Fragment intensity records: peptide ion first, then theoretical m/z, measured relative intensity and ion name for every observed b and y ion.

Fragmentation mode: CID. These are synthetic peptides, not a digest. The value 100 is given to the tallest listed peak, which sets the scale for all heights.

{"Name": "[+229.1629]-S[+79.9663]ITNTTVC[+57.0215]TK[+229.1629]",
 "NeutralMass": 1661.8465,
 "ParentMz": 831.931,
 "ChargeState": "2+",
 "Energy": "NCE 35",
 "MZ": [376.276, 397.169, 419.239, 477.323, 510.253, 526.784, 577.308, 611.300, 633.850, 637.354, 725.343, 736.422, 837.470, 927.439, 938.518, 1026.507, 1052.561, 1153.608, 1186.538, 1266.693, 1287.585],
 "height": [35, 11, 3, 25, 6, 3, 3, 1, 5, 100, 23, 66, 27, 2, 51, 9, 48, 60, 6, 48, 7],
 "annotation": ["y1", "b1", "y5^2", "y2", "b2", "y7^2", "y8^2", "b3", "y9^2", "y3", "b4", "y4", "y5", "b6", "y6", "b7", "y7", "y8", "b8", "y9", "b9"]}

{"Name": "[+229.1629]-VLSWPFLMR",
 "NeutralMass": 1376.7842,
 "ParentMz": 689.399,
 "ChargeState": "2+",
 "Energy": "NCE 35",
 "MZ": [306.159, 329.239, 419.243, 442.323, 529.355, 566.312, 663.365, 715.434, 849.444, 936.476, 959.555, 1049.560, 1072.639, 1203.680],
 "height": [3, 49, 3, 36, 36, 3, 41, 45, 25, 55, 31, 100, 27, 20],
 "annotation": ["y2", "b1", "y3", "b2", "b3", "y4", "y5", "b4", "y6", "y7", "b6", "y8", "b7", "b8"]}

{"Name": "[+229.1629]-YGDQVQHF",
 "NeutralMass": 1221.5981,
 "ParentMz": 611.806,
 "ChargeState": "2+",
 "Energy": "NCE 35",
 "MZ": [303.145, 393.234, 431.204, 529.267, 530.272, 565.282, 658.331, 693.341, 792.409, 830.379, 920.468],
 "height": [35, 3, 3, 62, 59, 37, 10, 17, 27, 3, 100],
 "annotation": ["y2", "b1", "y3", "b7^2", "y4", "b3", "y5", "b4", "b5", "y7", "b6"]}

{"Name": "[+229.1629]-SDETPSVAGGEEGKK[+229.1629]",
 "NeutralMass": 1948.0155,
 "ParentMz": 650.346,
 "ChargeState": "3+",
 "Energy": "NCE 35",
 "MZ": [345.721, 376.276, 410.242, 432.229, 438.753, 467.264, 502.782, 504.371, 552.317, 561.392, 595.833, 662.319, 690.435, 694.883, 759.372, 787.381, 819.477, 846.404, 876.499, 933.520, 945.473, 1004.557, 1016.510, 1073.531, 1259.595],
 "height": [21, 29, 7, 36, 29, 57, 50, 29, 21, 100, 21, 71, 36, 21, 21, 21, 14, 36, 29, 64, 36, 36, 36, 14, 7],
 "annotation": ["y4^2", "y1", "y5^2", "b2", "y6^2", "y7^2", "y8^2", "y2", "y9^2", "y3", "y10^2", "b4", "y4", "y12^2", "b5", "b14^2", "y5", "b6", "y6", "y7", "b7", "y8", "b8", "b9", "b11"]}

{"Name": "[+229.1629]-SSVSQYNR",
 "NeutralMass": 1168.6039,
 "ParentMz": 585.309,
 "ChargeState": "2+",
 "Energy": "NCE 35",
 "MZ": [175.119, 289.162, 317.202, 334.162, 383.696, 404.234, 427.212, 452.225, 503.303, 580.284, 590.335, 667.316, 718.393, 766.384, 853.416, 881.457, 995.500],
 "height": [24, 14, 14, 7, 4, 29, 4, 10, 52, 7, 12, 36, 100, 20, 54, 52, 62],
 "annotation": ["y1", "y2", "b1", "y5^2", "y6^2", "b2", "y7^2", "y3", "b3", "y4", "b4", "y5", "b5", "y6", "y7", "b6", "b7"]}

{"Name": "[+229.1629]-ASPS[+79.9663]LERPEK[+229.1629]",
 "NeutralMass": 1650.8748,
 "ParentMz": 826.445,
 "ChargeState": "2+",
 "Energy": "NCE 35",
 "MZ": [301.207, 376.276, 388.239, 485.292, 500.803, 505.318, 574.289, 584.302, 602.371, 632.829, 638.810, 652.290, 676.345, 758.472, 765.375, 887.515, 894.417, 1000.599, 1050.518, 1167.597, 1264.650, 1276.614, 1351.682],
 "height": [8, 33, 34, 10, 2, 2, 9, 39, 100, 5, 34, 6, 7, 54, 7, 23, 31, 34, 54, 22, 21, 15, 2],
 "annotation": ["b1", "y1", "b2", "b3", "y6^2", "y2", "b8^2", "y7^2", "y3", "y8^2", "b9^2", "b4", "y9^2", "y4", "b5", "y5", "b6", "y6", "b7", "y7", "y8", "b9", "y9"]}

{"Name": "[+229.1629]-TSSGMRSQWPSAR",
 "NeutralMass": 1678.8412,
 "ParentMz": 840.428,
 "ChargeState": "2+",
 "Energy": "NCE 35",
 "MZ": [246.156, 331.218, 418.250, 430.241, 505.282, 532.771, 562.303, 588.291, 616.320, 625.811, 631.807, 674.337, 675.323, 693.344, 717.854, 744.379, 753.372, 831.411, 849.445, 936.477, 987.512, 1064.536, 1118.552, 1175.574, 1250.615, 1434.700, 1505.737],
 "height": [1, 3, 2, 10, 2, 2, 2, 3, 7, 7, 4, 3, 7, 4, 8, 11, 28, 100, 5, 2, 1, 7, 1, 1, 10, 3, 15],
 "annotation": ["y2", "b1", "b2", "y4", "b3", "b8^2", "b4", "y10^2", "y5", "b9^2", "y11^2", "b10^2", "y12^2", "b5", "b11^2", "y6", "b12^2", "y7", "b6", "b7", "y8", "b8", "y9", "y10", "b9", "b11", "b12"]}

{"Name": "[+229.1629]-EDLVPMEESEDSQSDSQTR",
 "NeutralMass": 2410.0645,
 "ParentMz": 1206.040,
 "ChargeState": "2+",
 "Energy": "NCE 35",
 "MZ": [359.213, 474.240, 491.257, 587.324, 606.284, 686.392, 693.316, 783.445, 814.821, 821.375, 863.347, 908.407, 912.881, 914.485, 1023.434, 1043.528, 1152.476, 1172.571, 1239.508, 1259.603, 1368.551, 1388.645, 1497.594, 1503.672, 1590.704, 1628.634, 1718.763, 1725.687, 1824.755, 1920.822, 1937.839],
 "height": [4, 57, 23, 45, 2, 71, 3, 3, 2, 2, 4, 64, 2, 5, 9, 10, 12, 8, 12, 2, 10, 6, 3, 33, 2, 3, 2, 100, 8, 15, 13],
 "annotation": ["b1", "b2", "y4", "b3", "y5", "b4", "y6", "b5", "y14^2", "y7", "y15^2", "y8", "y16^2", "b6", "y9", "b7", "y10", "b8", "y11", "b9", "y12", "b10", "y13", "b11", "b12", "y14", "b13", "y15", "y16", "b15", "y17"]}

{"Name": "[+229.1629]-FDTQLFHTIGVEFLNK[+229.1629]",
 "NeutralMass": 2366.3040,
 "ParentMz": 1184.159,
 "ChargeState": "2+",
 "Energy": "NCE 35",
 "MZ": [376.276, 377.239, 490.319, 492.266, 593.313, 603.403, 610.319, 666.861, 695.372, 721.372, 744.906, 750.471, 767.435, 809.427, 834.456, 879.514, 938.530, 939.504, 978.582, 981.524, 996.525, 1035.604, 1118.583, 1148.688, 1219.631, 1249.735, 1332.715, 1386.794, 1389.736, 1488.805, 1533.863, 1617.847, 1646.947, 1764.916, 1876.053, 1878.000, 1991.080, 1992.043],
 "height": [62, 12, 8, 29, 4, 4, 8, 4, 2, 19, 8, 15, 100, 6, 23, 27, 12, 17, 8, 23, 27, 46, 31, 73, 17, 31, 13, 46, 6, 10, 10, 10, 8, 6, 10, 6, 6, 4],
 "annotation": ["y1", "b1", "y2", "b2", "b3", "y3", "b8^2", "b9^2", "b10^2", "b4", "b11^2", "y4", "y11^2", "b12^2", "b5", "y5", "y14^2", "b14^2", "y6", "b6", "b15^2", "y7", "b7", "y8", "b8", "y9", "b9", "y10", "b10", "b11", "y11", "b12", "y12", "b13", "y14", "b14", "y15", "b15"]}

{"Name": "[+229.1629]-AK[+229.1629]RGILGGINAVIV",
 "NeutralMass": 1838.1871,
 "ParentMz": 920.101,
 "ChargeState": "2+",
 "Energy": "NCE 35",
 "MZ": [577.892, 606.403, 662.945, 719.967, 742.446, 755.485, 770.001, 805.019, 814.566, 855.530, 861.561, 871.588, 984.672, 1097.756, 1324.883, 1609.031],
 "height": [2, 4, 5, 50, 11, 100, 1, 93, 3, 2, 51, 9, 2, 4, 2, 1],
 "annotation": ["b7^2", "b8^2", "b9^2", "b10^2", "y8", "b11^2", "y13^2", "b12^2", "b3", "y9", "b13^2", "b4", "b5", "b6", "b9", "b12"]}

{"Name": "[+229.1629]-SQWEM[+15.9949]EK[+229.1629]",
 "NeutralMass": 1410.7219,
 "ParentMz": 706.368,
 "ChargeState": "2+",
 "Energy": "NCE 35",
 "MZ": [317.202, 376.276, 445.261, 505.318, 631.340, 652.354, 760.383, 781.396, 907.418, 967.476, 1036.461, 1095.534],
 "height": [17, 53, 36, 12, 100, 34, 56, 20, 7, 24, 30, 9],
 "annotation": ["b1", "y1", "b2", "y2", "b3", "y3", "b4", "y4", "b5", "y5", "b6", "y6"]}

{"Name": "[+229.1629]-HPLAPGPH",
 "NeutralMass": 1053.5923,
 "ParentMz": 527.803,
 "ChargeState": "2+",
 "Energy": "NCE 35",
 "MZ": [156.077, 253.130, 310.151, 324.705, 344.692, 367.229, 373.232, 401.742, 407.204, 450.269, 464.282, 478.241, 577.366, 591.325, 648.403, 688.378, 745.456, 802.477, 899.530],
 "height": [2, 11, 2, 4, 2, 27, 2, 17, 88, 38, 5, 15, 17, 4, 100, 21, 2, 15, 5],
 "annotation": ["y1", "y2", "y3", "b4^2", "y7^2", "b1", "b5^2", "b6^2", "y4", "b7^2", "b2", "y5", "b3", "y6", "b4", "y7", "b5", "b6", "b7"]}

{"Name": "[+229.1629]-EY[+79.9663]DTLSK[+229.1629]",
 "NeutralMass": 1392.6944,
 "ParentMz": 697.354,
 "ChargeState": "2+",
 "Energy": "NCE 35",
 "MZ": [359.213, 376.276, 463.308, 576.392, 602.242, 677.440, 717.269, 792.466, 818.317, 931.401, 1018.433, 1035.496],
 "height": [10, 25, 32, 12, 8, 100, 92, 9, 7, 12, 11, 12],
 "annotation": ["b1", "y1", "y2", "y3", "b2", "y4", "b3", "y5", "b4", "b5", "b6", "y6"]}